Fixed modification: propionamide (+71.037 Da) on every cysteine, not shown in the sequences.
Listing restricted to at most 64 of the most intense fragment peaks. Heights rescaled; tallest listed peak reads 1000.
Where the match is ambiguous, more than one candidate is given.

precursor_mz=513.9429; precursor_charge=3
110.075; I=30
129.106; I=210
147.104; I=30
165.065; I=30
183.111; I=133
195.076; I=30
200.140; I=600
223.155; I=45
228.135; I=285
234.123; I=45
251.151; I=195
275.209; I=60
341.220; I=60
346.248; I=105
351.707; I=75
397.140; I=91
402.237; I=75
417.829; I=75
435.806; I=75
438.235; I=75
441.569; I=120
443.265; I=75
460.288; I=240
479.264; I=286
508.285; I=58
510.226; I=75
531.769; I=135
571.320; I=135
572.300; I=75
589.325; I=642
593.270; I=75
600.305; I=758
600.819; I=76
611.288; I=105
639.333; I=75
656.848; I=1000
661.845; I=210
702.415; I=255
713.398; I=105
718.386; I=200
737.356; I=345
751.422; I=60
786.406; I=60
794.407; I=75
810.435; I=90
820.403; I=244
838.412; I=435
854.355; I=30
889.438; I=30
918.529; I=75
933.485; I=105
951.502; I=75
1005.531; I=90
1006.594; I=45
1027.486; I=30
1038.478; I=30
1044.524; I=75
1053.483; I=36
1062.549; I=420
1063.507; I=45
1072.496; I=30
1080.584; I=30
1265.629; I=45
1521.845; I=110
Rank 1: NIIHGSDTLENAKK
Assignment confidence: high
Modified residues: none | Formula: C65H110N20O23 | Share of listed intensity explained: 71%
Peak assignments: 275.209 y2, 346.248 y3, 460.288 y4, 589.325 y5, 702.415 y6, 351.707 y6++, 402.237 y7++, 1005.531 y9, 1062.549 y10, 531.769 y10++, 600.305 y11++, 656.848 y12++, 438.235 y12+++, 713.398 y13++, 228.135 b2, 341.220 b3, 737.356 b7, 838.412 b8, 951.502 b9, 1265.629 b12, 443.265 y4-NH3, 571.320 y5-H2O, 572.300 y5-NH3, 1044.524 y10-H2O, 820.403 b8-H2O, 933.485 b9-H2O, 1063.507 b10-NH3, 200.140 a2, 223.155 IH-CO internal, 251.151 IH internal

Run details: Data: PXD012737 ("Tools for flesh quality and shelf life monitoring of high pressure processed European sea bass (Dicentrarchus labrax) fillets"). This sample is of Dicentrarchus labrax origin. The study tests how high pressure processing (600 MPa, 25 °C, 5 min) affects the quality and shelf life of European sea bass fillets stored at 2 °C, compared with unprocessed control fillets. Label-free SWATH-MS proteomics was run on pooled myofibrillar and sarcoplasmic protein extracts from control and processed fillets after short-term and long-term storage. The sample: run type: pooled QC. The digesting enzyme was trypsin. Analysis was carried out on TripleTOF 5600.